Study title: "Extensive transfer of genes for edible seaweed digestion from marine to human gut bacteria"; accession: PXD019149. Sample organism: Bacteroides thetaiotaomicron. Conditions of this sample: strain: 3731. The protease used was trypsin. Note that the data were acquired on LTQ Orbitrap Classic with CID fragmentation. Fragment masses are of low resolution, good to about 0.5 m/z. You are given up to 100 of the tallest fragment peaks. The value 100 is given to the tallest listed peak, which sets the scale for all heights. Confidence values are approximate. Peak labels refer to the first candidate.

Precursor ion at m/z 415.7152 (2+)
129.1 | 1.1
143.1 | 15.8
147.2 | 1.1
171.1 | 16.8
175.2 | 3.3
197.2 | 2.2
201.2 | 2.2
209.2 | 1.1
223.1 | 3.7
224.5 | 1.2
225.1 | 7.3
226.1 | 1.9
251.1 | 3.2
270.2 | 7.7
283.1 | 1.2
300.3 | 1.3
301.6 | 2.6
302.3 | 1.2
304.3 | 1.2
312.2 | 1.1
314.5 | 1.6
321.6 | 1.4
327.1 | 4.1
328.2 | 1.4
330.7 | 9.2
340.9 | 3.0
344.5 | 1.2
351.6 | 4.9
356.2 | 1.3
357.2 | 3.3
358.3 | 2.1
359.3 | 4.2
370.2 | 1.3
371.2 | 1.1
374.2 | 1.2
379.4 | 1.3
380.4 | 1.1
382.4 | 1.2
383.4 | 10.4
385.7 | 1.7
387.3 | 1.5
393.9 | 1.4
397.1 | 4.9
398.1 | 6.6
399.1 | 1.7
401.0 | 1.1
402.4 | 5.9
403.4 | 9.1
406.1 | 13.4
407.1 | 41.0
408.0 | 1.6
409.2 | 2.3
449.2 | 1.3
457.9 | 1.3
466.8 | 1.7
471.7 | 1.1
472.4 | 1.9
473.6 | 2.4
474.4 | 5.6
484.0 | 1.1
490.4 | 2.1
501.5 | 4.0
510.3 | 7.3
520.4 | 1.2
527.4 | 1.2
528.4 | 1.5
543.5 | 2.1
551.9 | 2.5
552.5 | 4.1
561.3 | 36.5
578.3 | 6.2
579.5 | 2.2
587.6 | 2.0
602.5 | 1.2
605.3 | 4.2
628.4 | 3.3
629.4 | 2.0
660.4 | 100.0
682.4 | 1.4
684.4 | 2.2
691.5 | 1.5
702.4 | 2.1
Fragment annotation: 359.3: y3 +PDK, 474.4: y4 +D, 561.3: y5 +S, 660.4: y6 +V, 330.7: y6^2+, 171.1: b2 +GI, 270.2: b3 +V, 357.2: b4 +S, 684.4: b7 +DPD, 143.1: a2, 407.1: parent-H2O^2+
Best match: GIVSDPDK
ID confidence: 99%
Modified residues: none; Calculated monoisotopic mass: 829.4181 Da; Precursor mass error: -2.8 ppm; Intensity explained: 56%; Cleavages seen: 5 of 7; Source protein: ACT domain-containing protein (BatF92_24990, A0A0N7IA16); Location: 47-54; Order not fixed by the main ion series: G1-I2, P6-D7